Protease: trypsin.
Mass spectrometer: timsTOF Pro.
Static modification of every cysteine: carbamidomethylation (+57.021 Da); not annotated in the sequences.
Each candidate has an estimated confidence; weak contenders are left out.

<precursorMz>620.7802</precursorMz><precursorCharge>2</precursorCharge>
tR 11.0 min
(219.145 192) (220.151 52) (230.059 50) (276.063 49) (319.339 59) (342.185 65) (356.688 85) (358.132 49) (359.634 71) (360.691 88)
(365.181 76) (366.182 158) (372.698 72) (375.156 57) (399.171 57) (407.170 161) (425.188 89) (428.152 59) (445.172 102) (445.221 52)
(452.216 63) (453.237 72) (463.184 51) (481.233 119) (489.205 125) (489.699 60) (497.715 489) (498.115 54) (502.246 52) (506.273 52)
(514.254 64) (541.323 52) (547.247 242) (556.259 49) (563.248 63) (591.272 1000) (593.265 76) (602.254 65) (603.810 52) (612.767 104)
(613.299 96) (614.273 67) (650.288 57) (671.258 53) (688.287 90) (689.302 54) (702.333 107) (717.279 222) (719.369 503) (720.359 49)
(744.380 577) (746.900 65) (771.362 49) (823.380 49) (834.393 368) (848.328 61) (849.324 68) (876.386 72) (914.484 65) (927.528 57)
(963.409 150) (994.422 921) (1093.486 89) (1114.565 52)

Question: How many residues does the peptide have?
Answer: 10 amino acid residues.

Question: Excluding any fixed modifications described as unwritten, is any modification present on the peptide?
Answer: None.

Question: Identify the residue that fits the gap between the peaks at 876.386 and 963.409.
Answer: Here the gap is 87.023, a match for serine (S) with its residue mass of 87.032.

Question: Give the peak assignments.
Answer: 219.145 (a2) | 276.063 (internal CD) | 365.181 (y3) | 407.170 (b3) | 445.172 (internal PESM) | 489.205 (y8-NH3 2+) | 497.715 (y8 2+) | 547.247 (y9 2+) | 591.272 (y5) | 650.288 (b5) | 719.369 (y6) | 834.393 (y7) | 876.386 (b7) | 963.409 (b8) | 994.422 (y8) | 1093.486 (y9)

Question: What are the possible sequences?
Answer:
  FVCDKPESMK: confident

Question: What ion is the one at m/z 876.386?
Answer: For m/z 876.386, the assignment is b7: the first 7 residues (FVCDKPE), charge 1+.

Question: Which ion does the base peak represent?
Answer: For m/z 591.272, the assignment is y5: the last 5 residues (PESMK), charge 1+.

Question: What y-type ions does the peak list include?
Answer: y3, y5, y6, y7, y8 and y9.

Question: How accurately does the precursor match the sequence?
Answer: Theory gives m/z 620.7887; the error is then -13.6 ppm.